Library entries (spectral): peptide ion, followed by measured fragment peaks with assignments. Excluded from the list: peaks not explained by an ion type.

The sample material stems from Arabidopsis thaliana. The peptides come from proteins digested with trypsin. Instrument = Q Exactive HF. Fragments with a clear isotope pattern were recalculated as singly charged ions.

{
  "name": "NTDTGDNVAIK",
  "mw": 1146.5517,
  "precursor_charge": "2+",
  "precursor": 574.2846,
  "peaks": [[84.081, 150, "immonium K-NH3"], [86.097, 612, "immonium L/I"], [87.056, 204, "a1+"], [88.040, 282, "immonium D"], [129.102, 388, "y1-H2O+"], [130.086, 188, "y1-NH3+"], [143.118, 104, "VA-CO internal"], [147.113, 510, "y1+"], [171.113, 169, "VA internal"], [188.103, 999, "a2+"], [189.087, 149, "TD-CO internal"], [198.087, 154, "b2-H2O+"], [199.072, 201, "b2-NH3+"], [216.098, 914, "b2+"], [217.081, 209, "TD internal"], [260.197, 199, "y2+"], [313.115, 106, "b3-H2O+"], [331.233, 383, "y3+"], [544.347, 150, "y5+"], [565.282, 202, "parent-H2O++"], [659.370, 138, "y6+"], [716.394, 658, "y7+"], [817.442, 714, "y8+"], [914.456, 128, "y9-H2O+"], [932.469, 997, "y9+"], [1015.506, 210, "y10-H2O+"]]
}
P(correct): 0.99

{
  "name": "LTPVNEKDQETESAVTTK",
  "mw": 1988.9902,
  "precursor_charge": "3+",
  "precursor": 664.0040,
  "peaks": [[147.113, 17, "y1+"], [187.144, 88, "a2+"], [197.128, 38, "b2-H2O+"], [215.139, 66, "b2+"], [248.160, 18, "y2+"], [349.208, 44, "y3+"], [440.213, 14, "PVNE internal"], [606.346, 45, "y6+"], [626.307, 13, "y17+++"], [668.835, 15, "y12++"], [735.387, 35, "y7+"], [836.438, 41, "y8+"], [965.475, 14, "y9+"], [1208.559, 29, "y11+"], [1465.699, 16, "y13+"], [1561.727, 47, "y14-H2O+"], [1579.746, 231, "y14+"], [1678.813, 102, "y15+"], [1757.851, 128, "y16-H2O+"], [1775.865, 999, "y16+"]]
}
P(correct): 0.99

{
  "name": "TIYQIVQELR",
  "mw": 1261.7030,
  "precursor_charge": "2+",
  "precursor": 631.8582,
  "peaks": [[136.076, 672, "immonium Y"], [175.119, 197, "y1+"], [187.144, 999, "a2+"], [215.139, 559, "b2+"], [341.219, 144, "QIV internal"], [545.308, 165, "y4+"], [644.373, 484, "y5+"], [757.457, 615, "y6+"], [885.516, 329, "y7+"], [1048.577, 514, "y8+"], [1262.712, 491, "parent+"]]
}
P(correct): 0.99

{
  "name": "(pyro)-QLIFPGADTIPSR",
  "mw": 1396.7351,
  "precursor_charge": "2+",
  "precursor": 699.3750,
  "peaks": [[120.081, 303, "immonium F"], [155.082, 29, "PG internal"], [175.119, 20, "y1+"], [226.118, 29, "PGA internal"], [310.212, 67, "a3+"], [338.207, 145, "b3+"], [341.145, 44, "PGAD internal"], [342.178, 12, "y3-NH3+"], [359.203, 139, "y3+"], [442.194, 10, "PGADT internal"], [472.288, 20, "y4+"], [485.277, 21, "b4+"], [573.335, 77, "y5+"], [688.360, 67, "y6+"], [759.398, 37, "y7+"], [816.421, 124, "y8+"], [895.467, 26, "y9-H2O+"], [913.472, 999, "y9+"], [1060.543, 132, "y10+"]]
}
P(correct): 0.99